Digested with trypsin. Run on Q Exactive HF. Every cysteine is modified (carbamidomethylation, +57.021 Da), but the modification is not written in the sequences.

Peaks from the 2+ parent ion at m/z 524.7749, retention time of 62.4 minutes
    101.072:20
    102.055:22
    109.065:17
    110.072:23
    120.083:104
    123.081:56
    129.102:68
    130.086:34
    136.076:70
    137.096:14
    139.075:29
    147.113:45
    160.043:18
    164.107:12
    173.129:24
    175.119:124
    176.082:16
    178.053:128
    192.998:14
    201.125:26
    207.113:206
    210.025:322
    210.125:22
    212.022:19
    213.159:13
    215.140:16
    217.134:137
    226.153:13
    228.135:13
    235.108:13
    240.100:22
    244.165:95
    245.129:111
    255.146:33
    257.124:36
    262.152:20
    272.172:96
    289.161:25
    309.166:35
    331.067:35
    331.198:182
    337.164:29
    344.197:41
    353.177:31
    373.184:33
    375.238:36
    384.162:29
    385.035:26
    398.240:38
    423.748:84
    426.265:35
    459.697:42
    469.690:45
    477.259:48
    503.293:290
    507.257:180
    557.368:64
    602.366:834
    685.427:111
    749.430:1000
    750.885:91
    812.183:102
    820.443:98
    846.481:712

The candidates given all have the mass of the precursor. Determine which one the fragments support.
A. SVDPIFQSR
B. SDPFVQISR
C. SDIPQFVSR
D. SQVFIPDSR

B, that is, SDPFVQISR.

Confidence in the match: near certain
Interpreted peaks: y6 (749.430) | y5 (602.366) | y7 (846.481) | y4 (503.293) | int PF-CO (217.134) | y1 (175.119) | int PF (245.129) | Imm-F (120.083) | y7++ (423.748) | int PFV (344.197) | y3 (375.238) | int IS (201.125) | int IS-CO (173.129) | y2 (262.152) | Imm-Q (101.072) | int VQ (228.135)